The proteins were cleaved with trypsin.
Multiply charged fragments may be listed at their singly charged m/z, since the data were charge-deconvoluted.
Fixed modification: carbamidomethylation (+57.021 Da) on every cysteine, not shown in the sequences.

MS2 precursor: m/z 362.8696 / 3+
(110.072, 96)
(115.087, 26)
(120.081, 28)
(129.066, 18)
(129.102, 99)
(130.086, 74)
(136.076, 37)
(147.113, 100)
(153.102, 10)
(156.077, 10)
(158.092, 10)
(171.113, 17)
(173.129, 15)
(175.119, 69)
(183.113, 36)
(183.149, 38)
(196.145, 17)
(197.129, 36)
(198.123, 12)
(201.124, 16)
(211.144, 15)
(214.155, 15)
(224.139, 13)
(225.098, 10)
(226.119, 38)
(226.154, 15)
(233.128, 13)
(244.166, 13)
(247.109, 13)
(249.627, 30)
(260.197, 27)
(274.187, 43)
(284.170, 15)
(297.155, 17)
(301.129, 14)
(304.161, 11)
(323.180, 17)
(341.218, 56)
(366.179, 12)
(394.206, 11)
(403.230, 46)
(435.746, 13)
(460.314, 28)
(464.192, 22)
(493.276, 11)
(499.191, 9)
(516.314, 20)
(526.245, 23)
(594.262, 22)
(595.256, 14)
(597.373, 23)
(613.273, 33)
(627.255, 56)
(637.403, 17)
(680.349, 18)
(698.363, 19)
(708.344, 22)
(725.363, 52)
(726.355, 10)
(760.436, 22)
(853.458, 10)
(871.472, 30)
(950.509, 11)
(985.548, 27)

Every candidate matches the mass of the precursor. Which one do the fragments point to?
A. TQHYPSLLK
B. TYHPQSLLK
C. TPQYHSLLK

Candidate C. Matched ions (b and y): 5 for A, 5 for B and 7 for C.

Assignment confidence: very strong, 99%
Ion assignments: 147.11 is y(1), 260.20 is y(2), 460.31 is y(4), 597.37 is y(5), 760.44 is y(6), 985.55 is y(8), 493.28 is y(8)++, 129.10 is y(1)-H2O, 130.09 is y(1)-NH3, 871.47 is y(7)-NH3, 435.75 is y(7)-H2O++, 171.11 is a(2), 526.25 is int. PQYH, 613.27 is int. PQYHS, 726.36 is int. PQYHSL, 110.07 is imm. H, 136.08 is imm. Y